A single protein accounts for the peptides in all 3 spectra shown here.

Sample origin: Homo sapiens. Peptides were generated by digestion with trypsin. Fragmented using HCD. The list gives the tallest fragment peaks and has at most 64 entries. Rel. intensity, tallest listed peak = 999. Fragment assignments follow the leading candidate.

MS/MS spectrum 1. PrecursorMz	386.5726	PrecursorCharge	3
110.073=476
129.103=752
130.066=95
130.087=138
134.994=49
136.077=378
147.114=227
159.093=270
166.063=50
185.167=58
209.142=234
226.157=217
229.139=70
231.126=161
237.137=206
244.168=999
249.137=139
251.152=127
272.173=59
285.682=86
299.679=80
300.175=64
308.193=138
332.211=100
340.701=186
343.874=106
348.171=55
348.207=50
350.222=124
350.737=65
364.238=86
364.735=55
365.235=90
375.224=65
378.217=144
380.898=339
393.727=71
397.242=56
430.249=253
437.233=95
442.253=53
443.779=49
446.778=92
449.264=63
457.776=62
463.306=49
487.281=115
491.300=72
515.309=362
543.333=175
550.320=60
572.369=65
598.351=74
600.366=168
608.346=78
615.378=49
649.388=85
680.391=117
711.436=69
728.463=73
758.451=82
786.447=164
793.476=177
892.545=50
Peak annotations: H immonium 110.073 | y(1)-H2O 129.103 | y(1)-NH3 130.087 | y(1) 147.114 | W immonium 159.093 | HV-CO internal 209.142 | y(2)-H2O 226.157 | HV internal 237.137 | y(2) 244.168 | b(2)-NH3 249.137 | LH internal 251.152 | y(4)^2 272.173 | b(5)-NH3^2 299.679 | LW internal 300.175 | b(5)^2 308.193 | y(5)^2 340.701 | y(8)^3 343.874 | b(3)-NH3 348.207 | HVL internal 350.222 | LHL internal 364.238 | b(6)^2 364.735 | b(3) 365.235 | precursor-NH3^3 380.898 | y(6)^2 397.242 | y(3) 430.249 | HLW internal 437.233 | y(7)^2 446.778 | b(7)-NH3^2 449.264 | b(7)^2 457.776 | VLHL internal 463.306 | HVLH internal 487.281 | y(8)^2 515.309 | y(4) 543.333 | LHLW internal 550.320 | b(5)-NH3 598.351 | b(5) 615.378 | y(5) 680.391 | b(6)-NH3 711.436 | b(6) 728.463 | y(6) 793.476 | y(7) 892.545
Match: KHVLHLWPK [confident]

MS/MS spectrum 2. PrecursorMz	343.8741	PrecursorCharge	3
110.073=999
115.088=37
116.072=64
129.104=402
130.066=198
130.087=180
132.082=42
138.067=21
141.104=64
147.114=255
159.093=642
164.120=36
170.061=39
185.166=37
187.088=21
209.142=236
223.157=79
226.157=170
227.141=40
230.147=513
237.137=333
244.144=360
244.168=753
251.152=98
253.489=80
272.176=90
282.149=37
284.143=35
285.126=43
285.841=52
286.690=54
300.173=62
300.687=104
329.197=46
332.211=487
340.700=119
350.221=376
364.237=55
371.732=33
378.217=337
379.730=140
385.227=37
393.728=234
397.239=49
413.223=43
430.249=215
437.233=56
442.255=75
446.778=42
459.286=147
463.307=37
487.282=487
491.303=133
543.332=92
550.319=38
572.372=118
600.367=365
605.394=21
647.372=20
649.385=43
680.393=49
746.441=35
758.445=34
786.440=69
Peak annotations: H immonium 110.073 | y(1)-H2O 129.104 | y(1)-NH3 130.087 | y(1) 147.114 | W immonium 159.093 | a(2) 209.142 | LH-CO internal 223.157 | y(2)-H2O 226.157 | y(2)-NH3 227.141 | b(2) 237.137 | b(4)^2 244.144 | y(2) 244.168 | LH internal 251.152 | LW-CO internal 272.176 | WP internal 284.143 | LW internal 300.173 | b(5)^2 300.687 | b(3)-H2O 332.211 | y(5)^2 340.700 | b(3) 350.221 | LHL internal 364.237 | b(6)^2 393.728 | y(6)^2 397.239 | y(3)-NH3 413.223 | y(3) 430.249 | HLW internal 437.233 | b(7)^2 442.255 | y(7)^2 446.778 | a(4) 459.286 | VLHL internal 463.307 | b(4) 487.282 | y(4) 543.332 | LHLW internal 550.319 | a(5) 572.372 | b(5) 600.367 | y(5) 680.393
Match: HVLHLWPK [confident]

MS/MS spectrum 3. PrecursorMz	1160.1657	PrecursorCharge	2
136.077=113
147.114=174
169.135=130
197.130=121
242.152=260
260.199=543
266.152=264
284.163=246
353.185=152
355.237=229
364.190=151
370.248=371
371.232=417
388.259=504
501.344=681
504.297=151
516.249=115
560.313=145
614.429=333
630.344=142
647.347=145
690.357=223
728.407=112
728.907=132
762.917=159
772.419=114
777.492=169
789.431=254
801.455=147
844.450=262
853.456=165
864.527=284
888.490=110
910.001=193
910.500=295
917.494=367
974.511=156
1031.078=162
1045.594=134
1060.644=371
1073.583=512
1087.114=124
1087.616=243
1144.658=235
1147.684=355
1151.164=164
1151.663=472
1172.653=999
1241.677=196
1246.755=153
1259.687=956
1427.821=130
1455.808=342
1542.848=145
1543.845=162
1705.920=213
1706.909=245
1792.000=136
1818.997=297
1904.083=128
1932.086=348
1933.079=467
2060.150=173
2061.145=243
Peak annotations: Y immonium 136.077 | y(1) 147.114 | PV-CO internal 169.135 | PV internal 197.130 | LQ internal 242.152 | y(2) 260.199 | VSP-H2O internal 266.152 | VSP internal 284.163 | LLQ internal 355.237 | SYL internal 364.190 | y(3)-H2O 370.248 | y(3)-NH3 371.232 | y(3) 388.259 | y(4) 501.344 | b(4) 504.297 | PVSYL internal 560.313 | y(5) 614.429 | b(12)^2 630.344 | b(6) 690.357 | b(14)^2 728.407 | b(14)^2+i 728.907 | b(15)-H2O^2 762.917 | y(6) 777.492 | b(7) 789.431 | b(16)-H2O^2 844.450 | b(16)^2 853.456 | y(7) 864.527 | b(17)^2 910.001 | b(17)^2+i 910.500 | b(8) 917.494 | b(9) 974.511 | a(10) 1045.594 | y(9) 1060.644 | b(10) 1073.583 | b(20)^2 1087.114 | b(20)^2+i 1087.616 | a(11) 1144.658 | y(10) 1147.684 | precursor-H2O^2 1151.164 | precursor-NH3^2 1151.663 | b(11) 1172.653 | b(12)-H2O 1241.677 | y(11) 1246.755 | b(12) 1259.687 | a(14) 1427.821 | b(14) 1455.808 | b(15) 1542.848 | b(15)+i 1543.845 | b(16) 1705.920 | b(16)+i 1706.909 | b(17) 1818.997 | a(18) 1904.083 | b(18) 1932.086 | b(18)+i 1933.079 | b(19) 2060.150 | b(19)+i 2061.145
Match: LSFRGEVQGVVSPVSYLLQLK [confident]

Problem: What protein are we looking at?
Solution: Disintegrin and metalloproteinase domain-containing protein 30 (ADAM30, Q9UKF2).

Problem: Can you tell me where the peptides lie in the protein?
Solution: LSFRGEVQGVVSPVSYLLQLK (49-69), KHVLHLWPK (72-80), HVLHLWPK (73-80).

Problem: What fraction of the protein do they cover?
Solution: Covered residues: 30/790 (4%).